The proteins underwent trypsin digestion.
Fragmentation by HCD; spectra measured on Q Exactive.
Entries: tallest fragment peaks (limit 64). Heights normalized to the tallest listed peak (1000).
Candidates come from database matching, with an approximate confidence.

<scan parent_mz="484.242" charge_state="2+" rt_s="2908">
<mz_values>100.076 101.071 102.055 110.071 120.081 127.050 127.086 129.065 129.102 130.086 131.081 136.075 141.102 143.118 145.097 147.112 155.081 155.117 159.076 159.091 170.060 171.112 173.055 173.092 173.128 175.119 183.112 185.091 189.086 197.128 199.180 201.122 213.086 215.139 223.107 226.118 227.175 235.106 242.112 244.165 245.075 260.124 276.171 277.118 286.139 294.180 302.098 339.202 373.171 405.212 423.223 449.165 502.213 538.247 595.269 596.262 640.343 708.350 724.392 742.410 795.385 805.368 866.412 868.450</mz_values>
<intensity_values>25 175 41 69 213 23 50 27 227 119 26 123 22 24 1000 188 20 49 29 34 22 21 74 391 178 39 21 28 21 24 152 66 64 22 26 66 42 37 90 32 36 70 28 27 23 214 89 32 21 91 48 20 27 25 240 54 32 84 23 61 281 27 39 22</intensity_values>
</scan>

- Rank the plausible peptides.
  TASLGDEFK - 99%

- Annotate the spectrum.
  102.055	Imm-E
120.081	Imm-F
129.102	y1-H2O
130.086	y1-NH3
131.081	int AS-CO
143.118	int LG-CO
145.097	a2
147.112	y1
155.081	b2-H2O
159.076	int AS
171.112	int LG
173.055	int GD
173.092	b2
173.128	int SL-CO
183.112	int SL-H2O
201.122	int SL
242.112	b3-H2O
245.075	int DE
260.124	b3
276.171	y2-H2O
277.118	int EF
286.139	int LGD
294.180	y2
302.098	int GDE
373.171	int SLGD
405.212	y3-H2O
423.223	y3
449.165	int GDEF
538.247	y4
595.269	y5
708.350	y6
795.385	y7

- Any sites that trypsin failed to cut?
  None.

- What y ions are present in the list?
  y1, y2, y3, y4, y5, y6 and y7.

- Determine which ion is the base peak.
  The ion at m/z 145.097 is a2, corresponding to the first 2 residues (TA), charge 1+, minus CO.

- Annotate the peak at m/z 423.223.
  The peak at m/z 423.223 is assigned to y3, which represents the last 3 residues (EFK), charge 1+.